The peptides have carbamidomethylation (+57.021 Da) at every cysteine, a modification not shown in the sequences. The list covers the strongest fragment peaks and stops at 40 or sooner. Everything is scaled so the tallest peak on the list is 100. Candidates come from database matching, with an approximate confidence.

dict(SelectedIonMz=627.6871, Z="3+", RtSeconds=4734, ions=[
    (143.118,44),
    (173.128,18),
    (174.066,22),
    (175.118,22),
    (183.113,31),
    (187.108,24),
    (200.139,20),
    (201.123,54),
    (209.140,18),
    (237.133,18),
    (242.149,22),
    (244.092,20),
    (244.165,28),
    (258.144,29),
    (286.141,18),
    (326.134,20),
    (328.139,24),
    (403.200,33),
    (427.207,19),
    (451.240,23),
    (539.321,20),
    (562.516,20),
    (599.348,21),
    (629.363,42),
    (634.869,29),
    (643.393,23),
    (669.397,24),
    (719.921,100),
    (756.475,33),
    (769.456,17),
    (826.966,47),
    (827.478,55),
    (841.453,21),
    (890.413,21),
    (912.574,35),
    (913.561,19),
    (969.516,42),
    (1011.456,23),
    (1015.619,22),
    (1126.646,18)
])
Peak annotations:
201.123  a2
242.149  internal GLA
244.165  y2
258.144  internal VGT
286.141  internal ADV
326.134  b3-18
599.348  y11(2+)
634.869  y12(2+)
719.921  y14(2+)
769.456  y15(2+)
826.966  y16(2+)
1126.646  y10
Sequences that fit:
  EVDVGLAADVGTLQRLPK (confidence 90%)
Calculated mass: 1880.0367 Da
Error: +1.5 ppm
Intensity explained: 36%
From protein: Delta(3,5)-Delta(2,4)-dienoyl-CoA isomerase, mitochondrial (ECH1, Q13011)
Order taken from the database: E1-V2, G5-L6, D9-L16, P17-K18

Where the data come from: Organism: Homo sapiens. Sample conditions: strain: NB4; material: cells; medium: RPMI-1640; method: label-free nanoLC-MS/MS, Q Exactive, Top10 HCD. The peptides come from proteins digested with trypsin. Fragmentation = HCD.